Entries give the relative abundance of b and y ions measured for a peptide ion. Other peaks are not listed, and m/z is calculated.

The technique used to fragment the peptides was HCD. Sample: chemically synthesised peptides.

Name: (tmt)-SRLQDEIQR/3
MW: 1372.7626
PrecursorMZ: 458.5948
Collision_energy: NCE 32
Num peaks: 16
175.119 729 y1
237.155 150 b2++
303.178 160 y2
357.727 60 b4++
415.240 799 b5++
416.262 320 y3
479.761 999 b6++
536.303 440 b7++
545.304 569 y4
586.387 120 b3
600.333 470 b8++
660.331 390 y5
788.390 110 y6
901.474 120 y7
958.516 130 b6
1071.600 50 b7

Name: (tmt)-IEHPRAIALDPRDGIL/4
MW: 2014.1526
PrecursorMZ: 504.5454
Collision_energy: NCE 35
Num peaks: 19
132.102 150 y1
311.854 10 b6+++
343.254 20 b1
373.228 20 b8+++
431.758 20 b5++
449.264 20 b10+++
467.277 20 b6++
472.297 60 b2
515.295 20 y14+++
523.819 60 b7++
559.338 190 b8++
571.991 20 b13+++
573.336 10 y5
590.999 70 b14+++
609.356 40 b3
615.880 50 b9++
628.693 20 b15+++
670.388 150 y6
673.393 999 b10++

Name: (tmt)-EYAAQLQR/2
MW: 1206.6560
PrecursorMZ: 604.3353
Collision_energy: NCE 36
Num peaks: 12
175.119 619 y1
303.178 90 y2
359.213 200 b1
522.276 170 b2
593.313 360 b3
615.357 220 y5
664.350 709 b4
686.394 170 y6
792.409 999 b5
849.458 669 y7
905.493 410 b6
1033.552 200 b7

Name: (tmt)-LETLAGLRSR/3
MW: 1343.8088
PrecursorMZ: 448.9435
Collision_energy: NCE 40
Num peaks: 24
175.119 290 y1
209.630 10 y3++
262.151 200 y2
266.172 30 y4++
294.682 60 y5++
330.201 80 y6++
343.254 370 b1
386.743 80 y7++
418.252 20 y3
437.267 220 y8++
472.297 979 b2
501.788 190 y9++
531.336 30 y4
542.340 30 b8++
573.345 999 b3
588.358 110 y5
659.395 190 y6
686.429 240 b4
757.466 70 b5
772.479 70 y7
814.487 110 b6
873.526 70 y8
927.571 20 b7
1002.569 70 y9

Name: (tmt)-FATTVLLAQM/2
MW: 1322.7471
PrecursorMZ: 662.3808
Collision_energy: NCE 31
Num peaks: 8
150.058 40 y1
278.117 210 y2
349.154 60 y3
650.371 250 b4
749.440 879 b5
862.524 999 b6
975.608 330 b7
1046.645 190 b8

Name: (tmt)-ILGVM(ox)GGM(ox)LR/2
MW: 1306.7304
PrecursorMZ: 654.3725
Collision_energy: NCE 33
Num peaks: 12
175.119 410 y1
288.203 90 y2
343.254 999 b1
456.338 400 b2
513.360 160 b3
612.428 300 b4
696.317 40 y6
759.464 70 b5
852.407 90 y8
873.507 60 b7
965.491 210 y9
1020.542 40 b8

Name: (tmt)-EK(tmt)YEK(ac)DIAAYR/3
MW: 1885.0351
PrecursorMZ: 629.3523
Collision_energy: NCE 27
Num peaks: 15
175.119 250 y1
440.271 60 b3++
480.257 80 y4
504.792 180 b4++
589.845 90 b5++
593.341 430 y5
647.358 999 b6++
703.900 130 b7++
708.367 50 y6
739.419 230 b8++
764.422 60 y10++
774.937 220 b9++
856.469 90 b10++
878.473 90 y7
1170.579 40 y9

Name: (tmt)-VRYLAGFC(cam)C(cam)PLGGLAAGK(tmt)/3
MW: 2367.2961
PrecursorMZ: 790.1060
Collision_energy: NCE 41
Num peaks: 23
329.239 130 b1
376.276 539 y1
416.766 70 b5++
433.297 929 y2
445.276 140 b6++
485.340 100 b2
504.334 939 y3
518.811 250 b7++
575.371 999 y4
598.826 559 b8++
678.841 589 b9++
688.456 190 y5
727.368 90 b10++
745.477 290 y6
783.910 110 b11++
802.498 779 y7
812.420 140 b12++
832.524 100 b5
840.931 150 b13++
889.546 160 b6
915.582 190 y8
1012.635 170 y9
1036.614 160 b7

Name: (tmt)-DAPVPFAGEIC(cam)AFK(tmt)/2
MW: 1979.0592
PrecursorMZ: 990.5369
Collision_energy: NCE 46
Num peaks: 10
345.197 999 b1
376.276 180 y1
416.234 490 b2
513.287 400 b3
523.344 100 y2
594.381 60 y3
612.355 190 b4
754.412 60 y4
856.477 20 b6
867.496 20 y5